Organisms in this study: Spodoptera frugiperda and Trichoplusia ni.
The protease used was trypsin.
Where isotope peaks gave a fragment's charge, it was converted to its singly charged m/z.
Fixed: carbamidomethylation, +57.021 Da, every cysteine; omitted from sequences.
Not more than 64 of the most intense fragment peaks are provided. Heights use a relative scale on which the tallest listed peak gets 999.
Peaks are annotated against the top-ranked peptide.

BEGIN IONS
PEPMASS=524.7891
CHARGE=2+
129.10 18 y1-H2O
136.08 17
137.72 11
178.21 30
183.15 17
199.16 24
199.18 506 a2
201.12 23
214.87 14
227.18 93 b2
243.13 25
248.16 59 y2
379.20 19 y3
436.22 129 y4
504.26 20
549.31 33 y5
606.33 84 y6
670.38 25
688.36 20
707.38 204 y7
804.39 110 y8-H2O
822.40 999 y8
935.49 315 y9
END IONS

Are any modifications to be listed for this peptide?
Modifications to report: none.

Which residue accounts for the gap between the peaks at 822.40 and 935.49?
Gap: 113.09 | Match: leucine or isoleucine (L/I) | Residue mass: 113.08

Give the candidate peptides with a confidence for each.
IIDTGIGMTK (confident, 99%)

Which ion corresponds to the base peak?
mz=822.40; ion=y8; description=the last 8 residues (DTGIGMTK), charge 1+